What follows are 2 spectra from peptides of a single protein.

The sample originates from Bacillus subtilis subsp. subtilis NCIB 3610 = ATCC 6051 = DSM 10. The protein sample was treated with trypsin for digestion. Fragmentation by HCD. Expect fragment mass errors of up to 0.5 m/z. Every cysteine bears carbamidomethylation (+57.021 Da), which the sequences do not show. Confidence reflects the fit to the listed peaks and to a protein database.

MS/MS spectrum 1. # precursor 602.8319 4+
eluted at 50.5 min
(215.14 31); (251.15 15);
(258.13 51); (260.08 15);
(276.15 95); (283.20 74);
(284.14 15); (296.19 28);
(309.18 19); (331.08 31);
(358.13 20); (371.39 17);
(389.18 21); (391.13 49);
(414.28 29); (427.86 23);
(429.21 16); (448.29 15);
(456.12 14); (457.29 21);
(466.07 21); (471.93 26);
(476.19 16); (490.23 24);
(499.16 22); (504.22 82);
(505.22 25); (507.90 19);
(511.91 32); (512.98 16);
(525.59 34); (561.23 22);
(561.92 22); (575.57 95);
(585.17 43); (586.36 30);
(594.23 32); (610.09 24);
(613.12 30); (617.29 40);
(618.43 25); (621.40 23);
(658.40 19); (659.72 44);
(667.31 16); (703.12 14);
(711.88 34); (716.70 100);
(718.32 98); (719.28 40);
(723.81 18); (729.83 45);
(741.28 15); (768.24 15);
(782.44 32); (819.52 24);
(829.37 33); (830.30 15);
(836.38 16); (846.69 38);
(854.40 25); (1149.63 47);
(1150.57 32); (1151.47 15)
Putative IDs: {"LGGHTFKLPVVPANMQTIIDEK": "99%"}
Marked peaks: 276.15 (y2); 309.18 (y5 2+); 371.39 (b7 2+); 391.13 (y3); 427.86 (b8 2+); 466.07 (b5); 476.19 (b9 2+); 504.22 (y4); 505.22 (y4 iso1); 575.57 (b11 2+); 613.12 (b6); 617.29 (y5); 621.40 (y11-H2O 2+); 659.72 (b13 2+); 711.88 (b20 3+); 716.70 (b14 2+); 718.32 (y6); 719.28 (y6 iso1); 729.83 (y13 2+); 741.28 (b7); 854.40 (b8); 1149.63 (b11); 1150.57 (b11 iso1)

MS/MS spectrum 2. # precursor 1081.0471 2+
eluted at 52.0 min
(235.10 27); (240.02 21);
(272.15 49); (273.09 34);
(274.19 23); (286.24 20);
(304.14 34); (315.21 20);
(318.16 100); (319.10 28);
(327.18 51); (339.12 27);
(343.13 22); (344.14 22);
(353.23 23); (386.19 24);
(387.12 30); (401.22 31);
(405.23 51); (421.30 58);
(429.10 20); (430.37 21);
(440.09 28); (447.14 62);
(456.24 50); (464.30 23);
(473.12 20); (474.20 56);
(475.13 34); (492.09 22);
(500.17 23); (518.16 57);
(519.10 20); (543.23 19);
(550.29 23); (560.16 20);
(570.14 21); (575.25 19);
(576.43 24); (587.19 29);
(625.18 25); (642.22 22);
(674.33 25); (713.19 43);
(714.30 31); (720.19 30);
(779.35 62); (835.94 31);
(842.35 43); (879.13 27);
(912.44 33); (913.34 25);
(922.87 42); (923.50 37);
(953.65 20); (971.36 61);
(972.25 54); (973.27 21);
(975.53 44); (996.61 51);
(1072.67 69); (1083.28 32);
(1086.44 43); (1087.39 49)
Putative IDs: {"GLFSSISVGVKDEEYEFVR": "99%"}
Marked peaks: 274.19 (y2); 318.16 (b3); 387.12 (b4-H2O); 405.23 (b4); 421.30 (y3); 464.30 (a5); 474.20 (b5-H2O); 492.09 (b5); 550.29 (y4); 674.33 (b7-H2O); 713.19 (y5); 779.35 (y13 2+); 842.35 (y6); 879.13 (y15 2+); 971.36 (y7); 1086.44 (y8)

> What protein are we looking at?
GMP reductase (guaC, O05269).

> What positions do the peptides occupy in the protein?
LGGHTFKLPVVPANMQTIIDEK (31-52), GLFSSISVGVKDEEYEFVR (85-103).

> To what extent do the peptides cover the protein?
41 of 326 residues; coverage 13%.